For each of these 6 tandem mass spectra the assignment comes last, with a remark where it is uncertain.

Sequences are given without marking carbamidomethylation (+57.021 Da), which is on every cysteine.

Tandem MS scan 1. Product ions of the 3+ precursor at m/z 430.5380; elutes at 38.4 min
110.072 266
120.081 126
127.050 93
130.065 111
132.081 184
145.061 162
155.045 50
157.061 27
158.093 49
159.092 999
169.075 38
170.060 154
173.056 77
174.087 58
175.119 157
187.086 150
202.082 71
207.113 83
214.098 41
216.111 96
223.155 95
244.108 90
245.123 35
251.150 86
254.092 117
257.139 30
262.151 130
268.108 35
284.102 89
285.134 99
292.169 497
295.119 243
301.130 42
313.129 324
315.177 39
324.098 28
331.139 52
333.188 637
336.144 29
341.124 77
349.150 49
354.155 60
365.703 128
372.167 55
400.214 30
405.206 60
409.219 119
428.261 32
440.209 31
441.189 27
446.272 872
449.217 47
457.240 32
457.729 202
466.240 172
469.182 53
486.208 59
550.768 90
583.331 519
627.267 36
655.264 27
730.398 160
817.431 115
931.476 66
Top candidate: DGWNSFHIASR [near certain, 99%]
Assigned peaks: H immonium 110.072; F immonium 120.081; a(2) 145.061; b(2)-H2O 155.045; y(1)-NH3 158.093; W immonium 159.092; b(2) 173.056; int(NS-CO) 174.087; y(1) 175.119; int(NS) 202.082; int(GW-CO) 216.111; int(HI-CO) 223.155; int(GW) 244.108; y(2)-NH3 245.123; int(HI) 251.150; int(FH-CO) 257.139; y(2) 262.151; int(FH) 285.134; y(5)(2+) 292.169; int(WN) 301.130; y(3)-H2O 315.177; a(3) 331.139; y(3) 333.188; b(3)-H2O 341.124; int(NSF) 349.150; int(SFH-H2O) 354.155; y(6)(2+) 365.703; int(SFH) 372.167; y(7)-H2O(2+) 400.214; y(7)(2+) 409.219; y(4)-H2O 428.261; y(4) 446.272; y(8)-H2O(2+) 457.240; y(8)-NH3(2+) 457.729; y(8)(2+) 466.240; int(NSFH) 486.208; y(9)-NH3(2+) 550.768; y(5) 583.331; y(6) 730.398; y(7) 817.431; y(8) 931.476

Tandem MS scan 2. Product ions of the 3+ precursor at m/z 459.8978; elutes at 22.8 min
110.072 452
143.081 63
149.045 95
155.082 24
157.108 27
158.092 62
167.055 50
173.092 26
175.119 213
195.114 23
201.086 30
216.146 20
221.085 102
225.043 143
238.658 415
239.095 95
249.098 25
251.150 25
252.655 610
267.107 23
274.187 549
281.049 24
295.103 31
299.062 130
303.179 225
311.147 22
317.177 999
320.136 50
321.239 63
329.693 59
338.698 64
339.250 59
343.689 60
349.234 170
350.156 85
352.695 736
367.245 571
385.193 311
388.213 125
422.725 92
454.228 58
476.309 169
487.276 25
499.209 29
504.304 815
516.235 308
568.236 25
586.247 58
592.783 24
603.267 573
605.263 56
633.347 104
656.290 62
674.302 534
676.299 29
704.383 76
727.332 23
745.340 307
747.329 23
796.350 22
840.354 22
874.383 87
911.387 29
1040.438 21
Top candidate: RPLHEAASM[Oxidation]GHR [likely, 80%] / RPLHEAASMGH[Oxidation]R [long shot, 20%]
Same sequence; the site is what is uncertain.
Assigned peaks under the best match: H immonium 110.072; int(AA) 143.081; y(1)-H2O 157.108; y(1)-NH3 158.092; int(EA-CO) 173.092; y(1) 175.119; int(EA) 201.086; int(HE-H2O) 249.098; int(LH) 251.150; b(4)(2+) 252.655; int(HE) 267.107; b(5)(2+) 317.177; a(3) 339.250; b(6)-H2O(2+) 343.689; b(3)-H2O 349.234; b(6)(2+) 352.695; b(3) 367.245; b(7)(2+) 388.213; b(8)-H2O(2+) 422.725; a(4) 476.309; b(4)-NH3 487.276; y(4)-NH3 499.209; b(4) 504.304; y(4) 516.235; y(5) 603.267; b(5) 633.347; y(6)-H2O 656.290; y(6) 674.302; b(6) 704.383; y(7)-H2O 727.332; y(7) 745.340; y(8) 874.383

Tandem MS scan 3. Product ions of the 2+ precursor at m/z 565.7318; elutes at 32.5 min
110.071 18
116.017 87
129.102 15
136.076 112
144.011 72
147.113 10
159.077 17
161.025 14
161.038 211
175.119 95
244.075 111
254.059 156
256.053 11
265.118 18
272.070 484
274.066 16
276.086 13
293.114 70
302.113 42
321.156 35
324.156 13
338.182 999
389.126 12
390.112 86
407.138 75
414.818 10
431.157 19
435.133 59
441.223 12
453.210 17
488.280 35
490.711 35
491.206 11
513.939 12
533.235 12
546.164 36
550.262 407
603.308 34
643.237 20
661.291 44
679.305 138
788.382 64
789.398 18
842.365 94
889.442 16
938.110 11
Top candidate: CQYEPDYR [near certain, 99%]
Assigned peaks: Y immonium 136.076; y(1) 175.119; int(YE-CO) 265.118; b(2)-NH3 272.070; int(YE) 293.114; y(2)-NH3 321.156; y(2) 338.182; b(3)-NH3 435.133; y(3) 453.210; y(4)-NH3 533.235; y(4) 550.262; y(5)-H2O 661.291; y(5) 679.305; y(6) 842.365

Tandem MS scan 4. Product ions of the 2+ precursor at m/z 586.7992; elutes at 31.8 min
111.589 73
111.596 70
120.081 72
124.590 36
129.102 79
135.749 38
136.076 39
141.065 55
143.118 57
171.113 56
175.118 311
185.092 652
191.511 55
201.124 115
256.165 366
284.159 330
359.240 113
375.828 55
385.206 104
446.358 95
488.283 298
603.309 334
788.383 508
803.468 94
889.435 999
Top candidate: [Acetyl]-AAVTGQDEAIR [near certain, 99%]
Assigned peaks: int(AV-CO) 143.118; int(AV) 171.113; y(1) 175.118; b(2) 185.092; int(VT) 201.124; a(3) 256.165; b(3) 284.159; y(3) 359.240; b(4) 385.206; y(4) 488.283; y(5) 603.309; y(7) 788.383; y(8) 889.435

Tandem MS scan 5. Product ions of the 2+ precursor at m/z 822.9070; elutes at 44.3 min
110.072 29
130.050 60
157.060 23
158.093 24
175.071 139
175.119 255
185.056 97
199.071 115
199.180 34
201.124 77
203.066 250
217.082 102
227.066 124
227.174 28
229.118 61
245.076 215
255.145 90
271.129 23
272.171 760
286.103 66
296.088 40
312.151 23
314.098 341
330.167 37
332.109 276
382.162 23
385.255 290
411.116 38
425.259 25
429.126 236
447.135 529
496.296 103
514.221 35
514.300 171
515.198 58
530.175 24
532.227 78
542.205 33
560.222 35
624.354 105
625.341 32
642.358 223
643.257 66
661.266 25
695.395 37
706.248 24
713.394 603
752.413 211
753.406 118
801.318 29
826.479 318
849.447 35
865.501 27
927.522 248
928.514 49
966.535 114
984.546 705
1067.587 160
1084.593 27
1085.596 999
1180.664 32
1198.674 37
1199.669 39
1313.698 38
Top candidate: DSEDITGTLAQQ[Deamidated]LPR [very likely, 95%]
Assigned peaks: y(1)-NH3 158.093; a(2) 175.071; y(1) 175.119; b(2)-H2O 185.056; int(SE-H2O) 199.071; int(DI-CO) 201.124; b(2) 203.066; int(SE) 217.082; int(ED-H2O) 227.066; int(DI) 229.118; int(ED) 245.076; y(2)-NH3 255.145; y(2) 272.171; b(3)-H2O 314.098; int(DIT) 330.167; b(3) 332.109; y(3) 385.255; b(4)-H2O 429.126; b(4) 447.135; y(4) 514.300; a(5) 532.227; b(5)-H2O 542.205; b(5) 560.222; y(5) 642.358; b(6)-H2O 643.257; b(6) 661.266; y(6) 713.394; b(8)-H2O 801.318; y(7) 826.479; y(8) 927.522; y(9)-H2O 966.535; y(9) 984.546; y(10)-H2O 1067.587; y(10) 1085.596; y(11)-H2O 1180.664; y(11) 1198.674; y(11) 13C 1199.669; y(12) 1313.698

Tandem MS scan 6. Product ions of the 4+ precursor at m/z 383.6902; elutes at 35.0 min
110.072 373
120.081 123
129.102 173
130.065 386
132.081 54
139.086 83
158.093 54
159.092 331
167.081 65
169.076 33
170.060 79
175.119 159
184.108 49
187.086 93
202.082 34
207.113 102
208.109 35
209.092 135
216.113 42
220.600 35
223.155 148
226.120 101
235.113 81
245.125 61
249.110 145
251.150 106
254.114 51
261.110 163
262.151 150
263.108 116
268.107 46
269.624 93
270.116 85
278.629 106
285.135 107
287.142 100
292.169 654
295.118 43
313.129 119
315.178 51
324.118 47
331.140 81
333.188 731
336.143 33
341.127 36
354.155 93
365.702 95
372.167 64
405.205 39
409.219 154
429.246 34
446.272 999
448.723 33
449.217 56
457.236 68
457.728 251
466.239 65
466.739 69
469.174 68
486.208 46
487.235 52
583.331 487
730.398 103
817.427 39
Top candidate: NKDGWNSFHIASR [near certain, 99%]
Assigned peaks: H immonium 110.072; F immonium 120.081; y(1)-NH3 158.093; W immonium 159.092; y(1) 175.119; int(NS) 202.082; int(HI-CO) 223.155; b(2)-NH3 226.120; y(2)-NH3 245.125; int(HI) 251.150; y(2) 262.151; int(FH) 285.135; y(5)(2+) 292.169; y(3)-H2O 315.178; y(3) 333.188; int(SFH-H2O) 354.155; y(6)(2+) 365.702; int(SFH) 372.167; y(7)(2+) 409.219; y(4)-NH3 429.246; y(4) 446.272; y(8)-H2O(2+) 457.236; y(8)-NH3(2+) 457.728; y(8)(2+) 466.239; y(8)(2+) 13C 466.739; int(NSFH) 486.208; y(5) 583.331; y(6) 730.398; y(7) 817.427

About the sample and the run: In terms of species, the sample is from Homo sapiens. The proteins were cleaved with trypsin. Fragmentation technique: HCD.